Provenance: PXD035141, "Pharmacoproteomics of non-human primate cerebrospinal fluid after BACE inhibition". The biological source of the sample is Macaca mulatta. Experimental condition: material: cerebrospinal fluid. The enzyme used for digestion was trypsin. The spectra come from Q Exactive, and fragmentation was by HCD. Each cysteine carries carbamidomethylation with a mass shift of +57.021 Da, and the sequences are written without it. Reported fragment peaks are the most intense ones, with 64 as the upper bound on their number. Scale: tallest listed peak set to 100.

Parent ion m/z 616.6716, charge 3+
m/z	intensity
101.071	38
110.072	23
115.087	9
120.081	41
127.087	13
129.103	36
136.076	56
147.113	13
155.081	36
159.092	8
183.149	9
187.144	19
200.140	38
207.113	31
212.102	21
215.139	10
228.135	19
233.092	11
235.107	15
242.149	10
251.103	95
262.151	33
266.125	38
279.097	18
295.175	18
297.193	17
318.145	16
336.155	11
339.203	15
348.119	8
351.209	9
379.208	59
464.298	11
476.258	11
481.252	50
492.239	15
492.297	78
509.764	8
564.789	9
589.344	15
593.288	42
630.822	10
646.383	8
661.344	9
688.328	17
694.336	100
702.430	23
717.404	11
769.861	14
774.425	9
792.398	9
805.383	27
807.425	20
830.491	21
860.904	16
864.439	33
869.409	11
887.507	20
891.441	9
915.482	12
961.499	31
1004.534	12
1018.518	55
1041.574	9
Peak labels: 694.336 = y6 | 492.297 = b5 | 379.208 = b4 | 1018.518 = y10 | 481.252 = y9 2+ | 593.288 = y5 | 101.071 = a2 | 266.125 = b3 | 155.081 = int GP | 262.151 = y2 | 864.439 = y8 | 961.499 = y9 | 702.430 = b7 | 110.072 = immonium H | 830.491 = b8 | 212.102 = int GPG | 807.425 = y7 | 887.507 = b9 | 187.144 = int LT-CO | 295.175 = b6 2+ | 339.203 = int PLQ | 492.239 = y4 | 589.344 = b6 | 127.087 = int GP-CO | 464.298 = a5 | 242.149 = int LQ | 215.139 = int LT | 1041.574 = b11 | 564.789 = y11-H2O 2+ | 509.764 = y10 2+
Best hit: AGHIIPLQGPGLTTTESR [99%]
Formula: C80H134N24O26; Theoretical neutral mass: 1846.9901 Da; Mass error: +1.5 ppm; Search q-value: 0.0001; Neutral mass: 1846.993 Da; Residues the ladder does not order: A1-H3, T15-E16, S17-R18